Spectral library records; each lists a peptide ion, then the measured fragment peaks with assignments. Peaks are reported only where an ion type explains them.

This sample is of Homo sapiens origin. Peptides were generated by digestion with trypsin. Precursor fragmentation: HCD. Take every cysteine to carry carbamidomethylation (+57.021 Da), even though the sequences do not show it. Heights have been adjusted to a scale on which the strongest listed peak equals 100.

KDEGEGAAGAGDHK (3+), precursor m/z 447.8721
101.07   16.0 [internal-GA-CO]
102.06   5.3 [immonium E]
110.07   11.4 [immonium H]
129.07   17.5 [internal-GA]
129.10   34.0 [y1-H2O]
130.09   10.1 [y1-NH3]
147.11   18.5 [y1]
187.07   4.7 [internal-EG]
217.08   3.6 [internal-DE-CO]
226.12   3.6 [b2-H2O]
228.61   4.6 [y4²⁺]
244.13   9.6 [b2]
245.07   4.2 [internal-DE]
264.13   15.1 [y5²⁺]
266.16   13.5 [y2-H2O]
280.12   4.2 [b5²⁺]
284.17   46.1 [y2]
292.64   46.3 [y6²⁺]
308.63   8.9 [b6²⁺]
328.16   40.0 [y7²⁺]
344.15   10.3 [b7²⁺]
392.18   4.6 [y9²⁺]
412.18   3.9 [b4-H2O]
430.19   7.2 [b4]
438.21   4.6 [y4-H2O]
442.19   4.8 [precursor-NH3³⁺]
456.22   39.6 [y4]
527.26   25.6 [y5]
541.23   5.7 [b5-H2O]
566.27   12.2 [y6-H2O]
584.28   100.0 [y6]
598.25   11.8 [b13²⁺]
599.23   6.7 [b6-NH3]
607.25   5.2 [y13²⁺]
616.26   72.8 [b6]
637.30   5.8 [y7-H2O]
655.31   39.6 [y7]
659.30   4.7 [a7]
669.28   14.9 [b7-H2O]
670.27   9.4 [b7-NH3]
687.29   76.5 [b7]
758.33   7.3 [b8]
815.35   16.0 [b9]
Chance of being right: 99%

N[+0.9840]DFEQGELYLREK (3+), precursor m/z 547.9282
101.07   7.3 [immonium Q]
102.06   13.9 [immonium E]
120.08   100.0 [immonium F]
129.10   24.0 [y1-H2O]
130.09   10.7 [y1-NH3]
136.08   49.4 [immonium Y]
147.11   18.8 [y1]
159.08   11.4 [internal-GE-CO]
187.07   6.1 [internal-GE]
203.07   22.1 [a2]
231.06   20.7 [b2]
249.12   8.9 [internal-FE-CO]
249.16   37.0 [internal-LY-CO]
258.14   5.7 [y2-H2O]
276.15   5.1 [y2]
277.12   9.2 [internal-FE]
277.15   7.6 [internal-LY]
354.71   5.4 [y5²⁺]
378.13   4.9 [b3]
411.25   5.2 [y6²⁺]
432.26   9.9 [y3]
504.28   13.7 [y8²⁺]
545.34   14.4 [y4]
559.30   14.6 [y9-H2O²⁺]
559.80   21.9 [y9-NH3²⁺]
568.31   10.5 [y9²⁺]
623.82   19.0 [y10-H2O²⁺]
632.83   18.0 [y10²⁺]
706.36   16.7 [y11²⁺]
708.40   25.0 [y5]
821.48   21.5 [y6]
1007.55   22.8 [y8]
Chance of being right: 99%